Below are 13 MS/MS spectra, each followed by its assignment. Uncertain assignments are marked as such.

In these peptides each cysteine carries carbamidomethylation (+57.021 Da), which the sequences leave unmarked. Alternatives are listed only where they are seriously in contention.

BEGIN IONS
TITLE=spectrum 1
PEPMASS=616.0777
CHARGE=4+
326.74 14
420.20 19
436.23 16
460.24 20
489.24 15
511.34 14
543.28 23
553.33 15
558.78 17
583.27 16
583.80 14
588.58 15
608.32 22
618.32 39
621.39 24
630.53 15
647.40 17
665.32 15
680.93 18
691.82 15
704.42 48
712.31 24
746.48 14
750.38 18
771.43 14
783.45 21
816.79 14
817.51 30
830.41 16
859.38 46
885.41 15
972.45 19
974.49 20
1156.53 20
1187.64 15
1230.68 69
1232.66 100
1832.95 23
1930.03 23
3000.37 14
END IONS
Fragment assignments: 647.40 -> y5, 704.42 -> y6 +G, 817.51 -> y7 +L, 1832.95 -> y15
Suggested sequence: ISGVNGTHICMVFEVLGHHLLK
Est. probability: 0.60

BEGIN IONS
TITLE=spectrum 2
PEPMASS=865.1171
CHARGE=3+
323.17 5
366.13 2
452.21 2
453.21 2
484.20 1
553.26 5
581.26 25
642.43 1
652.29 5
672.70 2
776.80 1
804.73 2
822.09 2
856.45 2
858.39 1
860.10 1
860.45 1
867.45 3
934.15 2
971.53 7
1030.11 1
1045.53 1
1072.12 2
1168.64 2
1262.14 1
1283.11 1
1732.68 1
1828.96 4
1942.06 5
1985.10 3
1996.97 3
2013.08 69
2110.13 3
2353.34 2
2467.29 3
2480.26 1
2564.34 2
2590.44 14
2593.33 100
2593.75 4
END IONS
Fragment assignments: no assignments
Suggested sequence: no confident match

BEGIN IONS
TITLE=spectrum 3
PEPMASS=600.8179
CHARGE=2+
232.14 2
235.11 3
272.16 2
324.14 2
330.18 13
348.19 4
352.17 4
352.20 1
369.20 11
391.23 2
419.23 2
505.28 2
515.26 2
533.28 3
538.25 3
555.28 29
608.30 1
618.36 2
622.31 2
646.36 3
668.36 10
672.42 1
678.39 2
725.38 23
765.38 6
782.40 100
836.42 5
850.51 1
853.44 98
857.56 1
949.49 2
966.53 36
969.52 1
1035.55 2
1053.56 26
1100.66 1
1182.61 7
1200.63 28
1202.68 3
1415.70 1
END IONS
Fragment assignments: 419.23 -> y4, 853.44 -> y7 +RMF, 966.53 -> y8 +L, 1053.56 -> y9 +S, 235.11 -> b2 +FS, 348.19 -> b3 +L, 782.40 -> b6 +RMF, 836.42 -> y7-NH3, 949.49 -> y8-NH3, 1035.55 -> y9-H2O, 330.18 -> b3-H2O, 765.38 -> b6-NH3, 1200.63 -> precursor
Suggested sequence: FSLRMFGSQK
Est. probability: 0.55

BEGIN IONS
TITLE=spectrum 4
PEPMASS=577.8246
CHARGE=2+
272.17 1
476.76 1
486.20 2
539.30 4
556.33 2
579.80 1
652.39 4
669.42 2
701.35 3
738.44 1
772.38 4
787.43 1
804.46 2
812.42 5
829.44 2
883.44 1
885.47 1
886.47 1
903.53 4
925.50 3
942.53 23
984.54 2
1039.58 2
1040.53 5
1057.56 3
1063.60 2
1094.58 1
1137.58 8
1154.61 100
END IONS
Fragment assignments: 701.35 -> y6, 772.38 -> y7 +A, 885.47 -> y8 +L, 984.54 -> y9 +V, 886.47 -> y8 iso1
Suggested sequence: AVVLAANHFGR
Est. probability: 0.85

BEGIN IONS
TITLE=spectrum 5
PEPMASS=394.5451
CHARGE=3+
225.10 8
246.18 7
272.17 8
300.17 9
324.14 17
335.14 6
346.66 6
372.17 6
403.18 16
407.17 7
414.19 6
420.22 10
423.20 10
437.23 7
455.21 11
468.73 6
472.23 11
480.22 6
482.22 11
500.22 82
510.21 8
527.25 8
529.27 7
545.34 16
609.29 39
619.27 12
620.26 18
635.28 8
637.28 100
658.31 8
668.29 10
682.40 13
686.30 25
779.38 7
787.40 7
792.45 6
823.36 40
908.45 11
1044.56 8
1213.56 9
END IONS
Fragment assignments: no assignments
Suggested sequence: unassigned

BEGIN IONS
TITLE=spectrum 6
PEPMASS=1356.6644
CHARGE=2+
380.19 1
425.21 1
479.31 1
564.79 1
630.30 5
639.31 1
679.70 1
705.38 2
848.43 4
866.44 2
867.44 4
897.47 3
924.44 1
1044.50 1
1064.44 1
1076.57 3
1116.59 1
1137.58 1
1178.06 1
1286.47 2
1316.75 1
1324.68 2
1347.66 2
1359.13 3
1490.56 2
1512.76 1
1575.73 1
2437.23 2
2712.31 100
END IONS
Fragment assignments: no assignments
Suggested sequence: unassigned

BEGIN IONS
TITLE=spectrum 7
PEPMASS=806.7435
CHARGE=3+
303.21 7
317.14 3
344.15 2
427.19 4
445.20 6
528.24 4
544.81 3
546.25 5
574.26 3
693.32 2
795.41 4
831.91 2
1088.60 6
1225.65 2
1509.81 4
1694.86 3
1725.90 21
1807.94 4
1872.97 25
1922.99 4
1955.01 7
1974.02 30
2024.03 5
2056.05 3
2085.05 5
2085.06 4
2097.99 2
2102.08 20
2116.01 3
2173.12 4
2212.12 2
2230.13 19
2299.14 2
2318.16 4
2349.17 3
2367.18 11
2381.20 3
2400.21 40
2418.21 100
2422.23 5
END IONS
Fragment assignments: no assignments
Suggested sequence: none found

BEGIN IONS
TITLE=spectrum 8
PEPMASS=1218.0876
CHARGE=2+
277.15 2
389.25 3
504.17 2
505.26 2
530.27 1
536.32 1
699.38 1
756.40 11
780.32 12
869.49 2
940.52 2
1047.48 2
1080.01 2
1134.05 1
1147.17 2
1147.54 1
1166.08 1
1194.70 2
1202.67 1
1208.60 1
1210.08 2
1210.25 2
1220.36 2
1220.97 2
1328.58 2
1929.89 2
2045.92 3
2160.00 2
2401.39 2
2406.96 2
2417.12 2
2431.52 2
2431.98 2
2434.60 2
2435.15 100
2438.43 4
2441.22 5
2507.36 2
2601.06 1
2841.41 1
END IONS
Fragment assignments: no assignments
Suggested sequence: not identified

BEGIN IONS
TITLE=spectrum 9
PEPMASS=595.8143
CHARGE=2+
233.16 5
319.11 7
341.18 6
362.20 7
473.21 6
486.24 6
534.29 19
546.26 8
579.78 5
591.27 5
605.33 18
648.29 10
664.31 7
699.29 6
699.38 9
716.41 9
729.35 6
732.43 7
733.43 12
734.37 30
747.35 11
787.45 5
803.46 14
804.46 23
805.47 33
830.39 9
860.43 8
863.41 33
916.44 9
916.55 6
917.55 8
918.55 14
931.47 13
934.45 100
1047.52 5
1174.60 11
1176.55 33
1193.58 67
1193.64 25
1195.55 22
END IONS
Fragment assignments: no assignments
Suggested sequence: not identified

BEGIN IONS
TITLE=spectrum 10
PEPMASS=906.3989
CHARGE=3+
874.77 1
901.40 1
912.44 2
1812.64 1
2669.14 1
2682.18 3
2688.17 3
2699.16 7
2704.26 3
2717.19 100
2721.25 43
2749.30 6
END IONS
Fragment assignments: no assignments
Suggested sequence: no confident match

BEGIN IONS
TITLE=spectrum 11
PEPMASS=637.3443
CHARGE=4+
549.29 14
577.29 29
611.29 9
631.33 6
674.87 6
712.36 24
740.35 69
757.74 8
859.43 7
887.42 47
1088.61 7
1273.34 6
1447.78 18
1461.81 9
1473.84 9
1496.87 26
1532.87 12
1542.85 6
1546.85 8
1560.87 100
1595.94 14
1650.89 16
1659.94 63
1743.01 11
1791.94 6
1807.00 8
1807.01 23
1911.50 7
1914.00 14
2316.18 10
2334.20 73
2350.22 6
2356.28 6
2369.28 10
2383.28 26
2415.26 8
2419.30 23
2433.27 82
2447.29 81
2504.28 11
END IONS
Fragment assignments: no assignments
Suggested sequence: no reliable match

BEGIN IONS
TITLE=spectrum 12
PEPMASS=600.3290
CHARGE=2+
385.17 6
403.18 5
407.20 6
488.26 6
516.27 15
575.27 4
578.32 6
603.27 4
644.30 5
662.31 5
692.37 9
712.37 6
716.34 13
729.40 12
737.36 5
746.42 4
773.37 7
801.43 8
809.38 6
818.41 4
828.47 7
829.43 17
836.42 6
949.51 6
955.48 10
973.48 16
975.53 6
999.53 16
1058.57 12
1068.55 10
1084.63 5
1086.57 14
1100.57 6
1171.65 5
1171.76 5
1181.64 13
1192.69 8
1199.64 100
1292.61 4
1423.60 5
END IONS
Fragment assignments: no assignments
Suggested sequence: unassigned

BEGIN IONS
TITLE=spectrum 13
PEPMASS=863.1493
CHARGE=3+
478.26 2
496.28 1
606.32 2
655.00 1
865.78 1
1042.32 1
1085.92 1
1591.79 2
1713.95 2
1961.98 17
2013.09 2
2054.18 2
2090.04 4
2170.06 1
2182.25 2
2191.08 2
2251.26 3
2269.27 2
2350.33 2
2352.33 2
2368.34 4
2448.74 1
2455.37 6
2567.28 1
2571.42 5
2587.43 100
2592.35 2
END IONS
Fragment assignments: no assignments
Suggested sequence: no confident match

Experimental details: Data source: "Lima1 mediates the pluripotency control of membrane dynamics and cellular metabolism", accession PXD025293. Sample species: Mus musculus. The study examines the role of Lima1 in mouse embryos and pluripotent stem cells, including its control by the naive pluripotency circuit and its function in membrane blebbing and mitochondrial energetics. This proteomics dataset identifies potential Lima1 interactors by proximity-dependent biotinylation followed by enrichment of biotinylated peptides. The protease here was trypsin. Instrument: timsTOF Pro. Note that fragments of known charge are reported as if singly charged.